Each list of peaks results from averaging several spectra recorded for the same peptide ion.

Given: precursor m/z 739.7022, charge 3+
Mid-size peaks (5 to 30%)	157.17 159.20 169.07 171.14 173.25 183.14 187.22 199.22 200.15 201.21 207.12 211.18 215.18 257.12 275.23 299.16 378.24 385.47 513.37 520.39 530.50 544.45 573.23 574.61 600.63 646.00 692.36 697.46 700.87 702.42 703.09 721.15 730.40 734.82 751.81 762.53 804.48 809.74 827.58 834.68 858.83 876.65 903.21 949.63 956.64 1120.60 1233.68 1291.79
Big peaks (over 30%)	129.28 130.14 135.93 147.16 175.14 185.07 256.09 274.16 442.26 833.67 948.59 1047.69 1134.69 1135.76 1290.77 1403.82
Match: DSAYYDVLGVSVDASSAEIKK
Confidence in the match: near certain
Modifications: none | Theoretical neutral mass: 2216.0849 Da | Explained intensity: 44% | Order not fixed by the main ion series: D1-A3, D6-V7, S15-K20
Peak identities:
| m/z | ion |
|---|---|
| 147.16 | y1 |
| 762.53 | y7 |
| 833.67 | y8 |
| 948.59 | y9 |
| 1047.69 | y10 |
| 1134.69 | y11 |
| 1233.68 | y12 |
| 1290.77 | y13 |
| 646.00 | y13++ |
| 1403.82 | y14 |
| 702.42 | y14++ |
| 809.74 | y16++ |
| 274.16 | b3 |
| 185.07 | b2-H2O |
| 256.09 | b3-H2O |
| 175.14 | a2 |
| 834.68 | y8 M+1 |
| 949.63 | y9 M+1 |
| 1135.76 | y11 M+1 |
| 1291.79 | y13 M+1 |

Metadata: The sample was prepared from Zea mays. Frag. method: HCD. Expect fragment mass errors of up to 0.5 m/z.